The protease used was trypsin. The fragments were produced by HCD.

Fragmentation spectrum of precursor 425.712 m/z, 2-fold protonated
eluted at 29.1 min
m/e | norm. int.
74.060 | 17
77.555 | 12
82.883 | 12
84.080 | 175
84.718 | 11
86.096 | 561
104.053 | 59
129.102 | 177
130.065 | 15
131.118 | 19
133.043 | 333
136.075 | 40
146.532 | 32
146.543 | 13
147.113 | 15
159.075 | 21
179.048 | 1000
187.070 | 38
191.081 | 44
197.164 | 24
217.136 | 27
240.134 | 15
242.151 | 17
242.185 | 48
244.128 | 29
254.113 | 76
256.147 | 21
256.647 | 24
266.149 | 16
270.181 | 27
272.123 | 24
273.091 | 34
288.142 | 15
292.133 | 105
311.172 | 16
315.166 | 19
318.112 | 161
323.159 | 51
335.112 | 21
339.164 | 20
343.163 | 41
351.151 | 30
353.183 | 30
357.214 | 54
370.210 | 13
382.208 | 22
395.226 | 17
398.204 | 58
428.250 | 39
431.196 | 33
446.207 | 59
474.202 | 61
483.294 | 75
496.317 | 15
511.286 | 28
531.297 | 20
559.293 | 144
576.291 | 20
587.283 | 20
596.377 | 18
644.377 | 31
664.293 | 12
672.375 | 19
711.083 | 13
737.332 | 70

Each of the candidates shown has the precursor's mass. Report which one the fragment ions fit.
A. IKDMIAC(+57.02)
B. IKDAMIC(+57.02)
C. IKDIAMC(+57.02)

The answer is B. Matched fragment ions of the b and y series: 5 for A, 8 for B and 5 for C.

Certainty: confident, 98%
Peak identities:
179.05  y1
292.13  y2
737.33  y6
242.19  b2
357.21  b3
428.25  b4
559.29  b5
672.38  b6
531.30  a5
644.38  a6
159.08  int(DA-CO)
187.07  int(DA)
244.13  int(KD)
315.17  int(KDA)
318.11  int(DAM)
431.20  int(DAMI)
446.21  int(KDAM)
84.08  Imm-K-NH3
86.10  Imm-L/I
104.05  Imm-M
133.04  Imm-C(cam)